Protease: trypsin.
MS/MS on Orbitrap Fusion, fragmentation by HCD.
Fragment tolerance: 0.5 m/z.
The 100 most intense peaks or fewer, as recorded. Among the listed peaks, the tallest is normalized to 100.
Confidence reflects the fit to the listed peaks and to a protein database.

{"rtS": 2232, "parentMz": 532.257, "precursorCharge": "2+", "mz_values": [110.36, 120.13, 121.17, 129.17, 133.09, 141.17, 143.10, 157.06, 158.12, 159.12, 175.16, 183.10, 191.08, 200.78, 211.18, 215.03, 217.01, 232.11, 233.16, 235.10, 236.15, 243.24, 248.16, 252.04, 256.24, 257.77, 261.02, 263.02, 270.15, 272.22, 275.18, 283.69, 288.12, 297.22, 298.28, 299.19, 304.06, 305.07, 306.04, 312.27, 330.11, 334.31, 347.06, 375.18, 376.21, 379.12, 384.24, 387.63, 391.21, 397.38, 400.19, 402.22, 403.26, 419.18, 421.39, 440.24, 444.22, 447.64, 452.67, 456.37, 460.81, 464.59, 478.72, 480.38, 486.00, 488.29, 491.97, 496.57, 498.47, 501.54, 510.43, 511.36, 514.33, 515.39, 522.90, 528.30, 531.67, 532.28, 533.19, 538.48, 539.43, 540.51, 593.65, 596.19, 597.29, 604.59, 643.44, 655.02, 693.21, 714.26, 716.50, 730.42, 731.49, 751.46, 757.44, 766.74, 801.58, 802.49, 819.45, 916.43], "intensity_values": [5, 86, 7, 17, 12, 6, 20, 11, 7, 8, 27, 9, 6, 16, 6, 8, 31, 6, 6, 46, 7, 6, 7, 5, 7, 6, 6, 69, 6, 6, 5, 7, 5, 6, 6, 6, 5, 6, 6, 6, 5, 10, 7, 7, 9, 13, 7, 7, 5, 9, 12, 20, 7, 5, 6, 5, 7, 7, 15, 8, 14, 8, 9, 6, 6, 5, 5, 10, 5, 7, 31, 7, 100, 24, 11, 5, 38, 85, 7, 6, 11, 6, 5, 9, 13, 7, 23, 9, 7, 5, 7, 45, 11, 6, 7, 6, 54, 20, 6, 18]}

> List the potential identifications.
- FDASEPIER	99%

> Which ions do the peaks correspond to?
157.06 y1-H2O, 175.16 y1, 235.10 a2, 263.02 b2, 334.31 b3, 400.19 y3-NH3, 514.33 y4, 515.39 y4 isotope, 643.44 y5, 730.42 y6, 731.49 y6 isotope, 801.58 y7, 802.49 y7 isotope, 916.43 y8

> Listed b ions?
b2 and b3.